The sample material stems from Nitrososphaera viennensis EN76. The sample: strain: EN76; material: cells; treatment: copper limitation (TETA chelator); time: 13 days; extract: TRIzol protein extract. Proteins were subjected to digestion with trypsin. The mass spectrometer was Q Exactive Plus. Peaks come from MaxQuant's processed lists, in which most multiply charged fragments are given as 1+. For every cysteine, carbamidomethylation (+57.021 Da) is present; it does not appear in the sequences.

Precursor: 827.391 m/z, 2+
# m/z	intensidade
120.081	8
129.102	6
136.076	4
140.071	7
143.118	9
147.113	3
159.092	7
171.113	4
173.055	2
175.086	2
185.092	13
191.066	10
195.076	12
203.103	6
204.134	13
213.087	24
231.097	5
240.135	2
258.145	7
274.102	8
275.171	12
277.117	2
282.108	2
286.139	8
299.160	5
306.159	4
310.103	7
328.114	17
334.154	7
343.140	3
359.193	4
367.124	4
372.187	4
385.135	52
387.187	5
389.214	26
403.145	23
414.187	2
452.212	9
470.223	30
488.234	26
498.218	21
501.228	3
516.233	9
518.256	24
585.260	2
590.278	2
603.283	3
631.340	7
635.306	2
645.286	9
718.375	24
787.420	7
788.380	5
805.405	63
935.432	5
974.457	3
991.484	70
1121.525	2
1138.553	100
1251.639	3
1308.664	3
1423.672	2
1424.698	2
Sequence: ETDGIFWSSIENAGK
Confidence: 0.99
PTMs: none
Backbone bonds with an ion: 13 of 14
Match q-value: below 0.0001
Protein: Putative isocitrate/isopropylmalate dehydrogenase (icd, A0A060HKT0)
Position in protein: 179-193
Peak identities: 120.081 = imm. F, 129.102 = y1-H2O+, 143.118 = int GI-CO, 147.113 = y1+, 159.092 = imm. W, 171.113 = int GI, 173.055 = int DG, 203.103 = a2+, 204.134 = y2+, 213.087 = b2-H2O+, 231.097 = b2+, 258.145 = y3-NH3+, 274.102 = int TDG, 275.171 = y3+, 286.139 = int DGI, 306.159 = int FW-CO, 328.114 = b3-H2O+, 334.154 = int FW, 372.187 = y4-NH3+, 385.135 = b4-H2O+, 387.187 = int TDGI, 389.214 = y4+, 403.145 = b4+, 488.234 = a5+, 498.218 = b5-H2O+, 501.228 = y5-NH3+, 516.233 = b5+, 518.256 = y5+, 631.340 = y6+, 645.286 = b6-H2O+, 718.375 = y7+, 788.380 = y8-NH3+, 805.405 = y8+, 974.457 = y9-NH3+, 991.484 = y9+, 1121.525 = y10-NH3+, 1138.553 = y10+, 1251.639 = y11+, 1308.664 = y12+, 1423.672 = y13+